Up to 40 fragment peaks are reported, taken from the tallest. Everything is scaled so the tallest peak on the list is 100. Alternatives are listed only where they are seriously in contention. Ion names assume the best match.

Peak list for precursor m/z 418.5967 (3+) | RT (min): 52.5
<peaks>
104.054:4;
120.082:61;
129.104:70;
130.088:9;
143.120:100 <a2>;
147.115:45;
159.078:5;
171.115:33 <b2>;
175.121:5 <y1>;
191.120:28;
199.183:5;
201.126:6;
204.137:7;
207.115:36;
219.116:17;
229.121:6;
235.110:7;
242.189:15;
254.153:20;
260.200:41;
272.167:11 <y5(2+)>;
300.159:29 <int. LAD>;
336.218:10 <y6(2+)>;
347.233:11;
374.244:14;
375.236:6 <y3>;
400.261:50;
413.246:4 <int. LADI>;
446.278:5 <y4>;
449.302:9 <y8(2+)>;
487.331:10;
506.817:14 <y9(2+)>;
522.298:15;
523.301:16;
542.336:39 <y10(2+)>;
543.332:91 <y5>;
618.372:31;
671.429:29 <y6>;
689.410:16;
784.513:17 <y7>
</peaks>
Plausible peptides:
- GLADIIKPALSR: near certain, 99%
Modified residues: none; Formula: C56H100N16O16; Mass error: +14.3 ppm; Matched intensity: 42%; Neutral mass: 1252.768 Da
Likely also present: FAMIGLGK (2+), giving y1 147.115, y2 204.137, b2 219.116, y4 374.244, y5 487.331, y6 618.372, y7 689.410

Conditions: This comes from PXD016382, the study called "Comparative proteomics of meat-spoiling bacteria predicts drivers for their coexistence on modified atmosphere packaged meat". The sample: material: bacterial cells; medium: meat simulation medium; time: exponential growth phase. Enzyme used for proteolysis: trypsin. Peptides were fragmented with HCD and the spectra were recorded on Q Exactive HF-X.